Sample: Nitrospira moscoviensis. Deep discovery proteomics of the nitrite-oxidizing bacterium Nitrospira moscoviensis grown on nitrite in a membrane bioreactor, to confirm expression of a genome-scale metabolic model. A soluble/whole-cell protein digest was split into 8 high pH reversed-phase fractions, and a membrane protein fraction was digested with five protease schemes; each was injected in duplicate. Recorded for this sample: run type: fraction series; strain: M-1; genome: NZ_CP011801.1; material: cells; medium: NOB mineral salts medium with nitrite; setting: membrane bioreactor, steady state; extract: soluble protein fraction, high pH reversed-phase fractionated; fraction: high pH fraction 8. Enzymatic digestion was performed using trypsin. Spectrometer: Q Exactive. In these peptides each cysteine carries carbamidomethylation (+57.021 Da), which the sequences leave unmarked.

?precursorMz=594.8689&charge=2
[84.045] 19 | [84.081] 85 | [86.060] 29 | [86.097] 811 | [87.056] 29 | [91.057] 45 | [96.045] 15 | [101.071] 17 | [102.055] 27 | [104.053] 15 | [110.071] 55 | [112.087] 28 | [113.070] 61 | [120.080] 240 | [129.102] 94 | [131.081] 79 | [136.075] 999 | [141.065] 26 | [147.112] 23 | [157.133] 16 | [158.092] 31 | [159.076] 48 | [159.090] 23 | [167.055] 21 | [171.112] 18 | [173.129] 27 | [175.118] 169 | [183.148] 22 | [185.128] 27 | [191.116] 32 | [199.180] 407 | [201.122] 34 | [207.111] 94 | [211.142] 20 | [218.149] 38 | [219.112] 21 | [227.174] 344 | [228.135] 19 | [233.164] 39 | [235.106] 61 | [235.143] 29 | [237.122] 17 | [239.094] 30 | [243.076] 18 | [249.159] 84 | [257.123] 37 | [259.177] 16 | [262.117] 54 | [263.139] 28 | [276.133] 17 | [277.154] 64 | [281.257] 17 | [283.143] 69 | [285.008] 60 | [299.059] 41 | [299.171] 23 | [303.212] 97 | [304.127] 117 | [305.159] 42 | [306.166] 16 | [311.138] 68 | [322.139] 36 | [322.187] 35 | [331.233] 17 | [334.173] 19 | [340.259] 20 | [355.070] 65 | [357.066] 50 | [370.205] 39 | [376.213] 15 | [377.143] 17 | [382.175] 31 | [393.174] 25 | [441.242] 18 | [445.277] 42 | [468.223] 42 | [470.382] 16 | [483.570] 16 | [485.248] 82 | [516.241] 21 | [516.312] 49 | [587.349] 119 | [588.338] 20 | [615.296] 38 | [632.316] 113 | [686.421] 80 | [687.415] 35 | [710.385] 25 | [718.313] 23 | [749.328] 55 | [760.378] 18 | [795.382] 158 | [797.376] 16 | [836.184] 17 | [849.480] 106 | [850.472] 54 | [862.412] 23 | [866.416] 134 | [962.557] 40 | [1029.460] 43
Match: LLIYVAANLAK, probability 99%
Modifications: none
Elemental formula: C57H97N13O14
Matched intensity: 54%
Bonds covered: 9 of 10
Taxon: Nitrospira moscoviensis
Order taken from the database: none
Fragment annotation: [(136.075, "immonium Y"), (86.097, "immonium L/I"), (199.180, "a2"), (227.174, "b2"), (587.349, "y6"), (849.480, "y8"), (129.102, "y1-H2O"), (84.081, "immonium K-NH3"), (249.159, "IY-CO internal"), (686.421, "y7"), (277.154, "IY internal"), (516.312, "y5"), (445.277, "y4"), (962.557, "y9"), (370.205, "AANL internal"), (218.149, "y2"), (257.123, "AAN internal"), (201.122, "y2-NH3"), (87.056, "immonium N"), (235.143, "YV-CO internal"), (263.139, "YV internal"), (185.128, "LA internal"), (147.112, "y1"), (299.171, "ANL internal"), (340.259, "b3"), (228.135, "NL internal"), (334.173, "YVA internal"), (171.112, "VA internal"), (331.233, "y3"), (157.133, "LA-CO internal")]
Another precursor seems to contribute: GTYAYFYFR [z=2] - b2 159.076, y1 175.118, b3 322.139, y2 322.187, b4 393.174, y3 485.248, y4 632.316, y5 795.382, y6 866.416